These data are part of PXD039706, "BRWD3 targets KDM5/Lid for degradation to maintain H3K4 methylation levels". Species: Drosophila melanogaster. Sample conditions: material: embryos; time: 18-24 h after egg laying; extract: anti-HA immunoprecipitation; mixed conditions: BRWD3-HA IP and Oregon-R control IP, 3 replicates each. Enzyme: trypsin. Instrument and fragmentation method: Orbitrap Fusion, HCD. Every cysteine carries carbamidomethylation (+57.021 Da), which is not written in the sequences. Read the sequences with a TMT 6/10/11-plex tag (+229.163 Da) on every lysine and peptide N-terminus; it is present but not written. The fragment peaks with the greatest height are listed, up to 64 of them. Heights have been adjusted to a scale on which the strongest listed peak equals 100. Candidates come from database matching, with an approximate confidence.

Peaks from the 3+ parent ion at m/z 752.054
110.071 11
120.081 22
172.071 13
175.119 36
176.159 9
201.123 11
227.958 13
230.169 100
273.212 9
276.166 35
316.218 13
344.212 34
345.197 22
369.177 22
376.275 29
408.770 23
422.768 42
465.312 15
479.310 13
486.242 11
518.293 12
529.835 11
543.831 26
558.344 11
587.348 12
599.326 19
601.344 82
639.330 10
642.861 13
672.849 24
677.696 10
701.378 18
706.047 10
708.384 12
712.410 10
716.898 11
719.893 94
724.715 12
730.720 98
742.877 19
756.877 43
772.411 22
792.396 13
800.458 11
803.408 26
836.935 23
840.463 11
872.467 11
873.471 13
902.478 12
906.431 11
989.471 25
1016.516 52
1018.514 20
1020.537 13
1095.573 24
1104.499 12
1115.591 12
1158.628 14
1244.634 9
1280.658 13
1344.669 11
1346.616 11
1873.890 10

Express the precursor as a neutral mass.
The m/z less the proton mass (1.00728), all multiplied by 3, is 2253.140 Da.

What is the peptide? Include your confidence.
KQELEDM[Oxidation]MQELETR (confidence 95%)

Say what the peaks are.
y1 175.119 | tag ion 230.169 | y2 276.166 | b3^2 422.768 | b4^2 479.310 | y4 518.293 | b5^2 543.831 | b6^2 601.344 | p-CH4SO^3 730.720 | y7 906.431 | y8-CH4SO 989.471 | y9-CH4SO 1104.499 | y11-CH4SO 1346.616

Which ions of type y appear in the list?
y1, y2, y4 and y7.

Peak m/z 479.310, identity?
The identity of the m/z 479.310 peak is b4^2: the first 4 residues (KQEL), charge 2+.

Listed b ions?
b3, b4, b5 and b6.

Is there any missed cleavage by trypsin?
1, on the C-terminal side of K1.